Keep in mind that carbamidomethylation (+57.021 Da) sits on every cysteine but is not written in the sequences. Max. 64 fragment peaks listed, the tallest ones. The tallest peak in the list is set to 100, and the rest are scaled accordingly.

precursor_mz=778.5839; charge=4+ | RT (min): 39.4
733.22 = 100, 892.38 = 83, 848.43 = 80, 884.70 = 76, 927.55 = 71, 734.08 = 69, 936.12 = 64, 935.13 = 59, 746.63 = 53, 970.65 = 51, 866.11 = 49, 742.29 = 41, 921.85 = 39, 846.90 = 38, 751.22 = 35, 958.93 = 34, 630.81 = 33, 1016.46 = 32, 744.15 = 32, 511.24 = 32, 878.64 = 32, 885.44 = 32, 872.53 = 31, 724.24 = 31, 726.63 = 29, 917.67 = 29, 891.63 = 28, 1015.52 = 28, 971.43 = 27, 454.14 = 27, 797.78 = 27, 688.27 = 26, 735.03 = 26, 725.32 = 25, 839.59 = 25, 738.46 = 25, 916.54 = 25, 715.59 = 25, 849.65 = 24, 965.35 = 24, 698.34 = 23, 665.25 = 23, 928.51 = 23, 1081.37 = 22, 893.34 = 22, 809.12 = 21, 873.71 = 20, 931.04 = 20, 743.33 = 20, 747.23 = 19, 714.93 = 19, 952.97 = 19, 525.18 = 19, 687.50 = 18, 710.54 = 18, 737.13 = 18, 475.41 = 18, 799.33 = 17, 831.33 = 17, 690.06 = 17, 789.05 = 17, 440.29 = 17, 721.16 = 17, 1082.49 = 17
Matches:
  SDEENLK[Label:13C(6)15N(2)]EECSSTESTQQEHEDAPSTK[Label:13C(6)15N(2)], almost certain, 99%
PTMs: a heavy SILAC label on K7 and a heavy SILAC label on K27
Calculated mass: 3110.3077 Da
Matched intensity: 31%
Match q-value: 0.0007
Protein match: Pleckstrin homology-like domain family B member 1 (PHLDB1, Q86UU1)
Observed mass: 3110.306 Da
Order not fixed by the main ion series: S1-D2, N5-L6, K7-E9, C10-S11, T16-E19, H20-D22, P24-K27
Fragment ions: 733.22: y13++; 892.38: y8+; 848.43: y15++; 884.70: y23+++; 927.55: y24+++; 970.65: y25+++; 511.24: y5+; 1015.52: y18++; 797.78: y14++; 688.27: b6+; 665.25: b11++; 893.34: y8+ 13C; 690.06: y12++; 440.29: y4+

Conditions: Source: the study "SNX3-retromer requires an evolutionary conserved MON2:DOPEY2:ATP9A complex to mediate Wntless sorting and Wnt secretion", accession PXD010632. The analysed material came from Homo sapiens. Conditions of this sample: strain: RPE-1; material: cell lysate; extract: GFP nanotrap immunoprecipitation; silac channels: GFP (light), GFP-SNX3 (medium), GFP-SNX12 (heavy). Protease: trypsin. Instrument and fragmentation method: LTQ Orbitrap Velos, CID. MS2 resolution: low (0.5 m/z tolerance).